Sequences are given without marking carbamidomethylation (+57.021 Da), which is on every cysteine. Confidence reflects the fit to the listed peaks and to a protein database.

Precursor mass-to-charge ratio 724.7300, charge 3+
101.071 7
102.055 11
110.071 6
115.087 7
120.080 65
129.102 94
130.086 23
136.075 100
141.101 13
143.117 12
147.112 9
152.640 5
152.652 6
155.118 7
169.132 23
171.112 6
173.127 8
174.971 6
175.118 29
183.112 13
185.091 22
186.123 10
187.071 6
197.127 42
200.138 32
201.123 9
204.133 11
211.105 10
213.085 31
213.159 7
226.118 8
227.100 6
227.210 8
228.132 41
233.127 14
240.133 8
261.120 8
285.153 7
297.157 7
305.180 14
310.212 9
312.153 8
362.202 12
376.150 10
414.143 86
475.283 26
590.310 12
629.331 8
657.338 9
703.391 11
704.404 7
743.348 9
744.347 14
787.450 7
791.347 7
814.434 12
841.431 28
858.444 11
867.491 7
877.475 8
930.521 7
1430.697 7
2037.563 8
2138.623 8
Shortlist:
  YPDPVIKVNDTVQIDLGTGK 0.90
Molecular formula: C97H158N24O32
Monoisotopic mass: 2171.1474 Da
Protein match: Small ribosomal subunit protein eS4, Y isoform 1 (RPS4Y1, P22090)
Precursor neutral mass: 2171.168 Da
Stretches of unproven order: Y1-P2, P4-T11, V12-Q13
Peak annotations: y1 at 147.112 | y2 at 204.133 | y3 at 305.180 | y4 at 362.202 | y5 at 475.283 | y6 at 590.310 | y7 at 703.391 | y9 at 930.521 | b2 at 261.120 | b3 at 376.150 | y1-H2O at 129.102 | y1-NH3 at 130.086 | y2-H2O at 186.123 | y8-NH3 at 814.434 | a2 at 233.127 | int(PVI) at 310.212 | int(DPV) at 312.153 | imm(Q) at 101.071 | imm(Y) at 136.075

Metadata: Sample source (organism): Homo sapiens. Sample details: strain: HUVEC (primary human umbilical vein endothelial cells); material: endothelial cells; treatment: interleukin 1-beta; extract: nuclear protein fraction; method: label-free DDA, Q Exactive. Proteolysis: trypsin. The peptide ions were fragmented by HCD.